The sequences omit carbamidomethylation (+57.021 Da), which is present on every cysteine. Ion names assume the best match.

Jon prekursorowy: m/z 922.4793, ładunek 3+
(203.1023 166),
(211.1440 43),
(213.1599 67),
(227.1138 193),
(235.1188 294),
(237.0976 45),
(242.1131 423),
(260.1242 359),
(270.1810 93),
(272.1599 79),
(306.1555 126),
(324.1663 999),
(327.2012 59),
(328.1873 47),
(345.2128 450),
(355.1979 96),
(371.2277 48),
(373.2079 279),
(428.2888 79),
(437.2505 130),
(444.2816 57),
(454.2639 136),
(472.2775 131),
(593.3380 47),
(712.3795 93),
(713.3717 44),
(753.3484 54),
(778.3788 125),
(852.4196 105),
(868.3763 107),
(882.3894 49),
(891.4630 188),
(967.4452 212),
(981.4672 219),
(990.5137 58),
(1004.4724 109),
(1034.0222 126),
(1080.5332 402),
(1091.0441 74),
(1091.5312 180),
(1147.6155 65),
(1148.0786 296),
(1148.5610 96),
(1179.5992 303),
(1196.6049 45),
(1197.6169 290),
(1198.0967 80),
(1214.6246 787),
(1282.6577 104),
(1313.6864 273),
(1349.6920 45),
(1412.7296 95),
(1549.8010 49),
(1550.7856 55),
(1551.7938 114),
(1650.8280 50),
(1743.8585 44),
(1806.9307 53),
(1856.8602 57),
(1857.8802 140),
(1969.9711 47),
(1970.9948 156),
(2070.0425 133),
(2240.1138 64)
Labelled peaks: 227.1138 (y2 +HA); 324.1663 (y3 +P); 437.2505 (y4 +L); 328.1873 (y6++ +FA); 712.3795 (y7 +G); 1004.4724 (y9 +YE); 1214.6246 (y11 +PI); 1313.6864 (y12 +V); 1412.7296 (y13 +V); 1549.8010 (y14 +H); 1806.9307 (y17 +GVT); 1091.0441 (y21++); 203.1023 (b2 +TT); 260.1242 (b3 +G); 373.2079 (b4 +I); 472.2775 (b5 +V); 1551.7938 (b16); 306.1555 (y3-H2O); 1196.6049 (y11-H2O); 242.1131 (b3-H2O); 355.1979 (b4-H2O); 454.2639 (b5-H2O); 2240.1138 (b22-H2O); 345.2128 (a4); 444.2816 (a5); 211.1440 (internal PI); 213.1599 (internal IV); 235.1188 (internal PH); 270.1810 (internal GIV); 272.1599 (internal TGI); 371.2277 (internal TGIV)
Interpretation: TTGIVLDSGDGVTHVVPIYEGFALPHA
Assignment confidence: 99%
Modifications: none
Precursor error: +3.2 ppm
Share of listed intensity explained: 60%
Cleavage: one end was not made by the enzyme
Residues the ladder does not order: D7-D10, G11-T13, P17-I18, Y19-E20, F22-A23, H26-A27

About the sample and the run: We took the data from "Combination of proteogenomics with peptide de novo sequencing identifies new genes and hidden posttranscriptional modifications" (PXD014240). The sample was sourced from Sordaria macrospora. The sample: strain: R19027 (wild type); genotype: wild type; genome: PRJNA391581; material: mycelium; time: 7 days; medium: BMM liquid medium; method: trypsin digestion, pH 8. The peptides result from digestion with trypsin.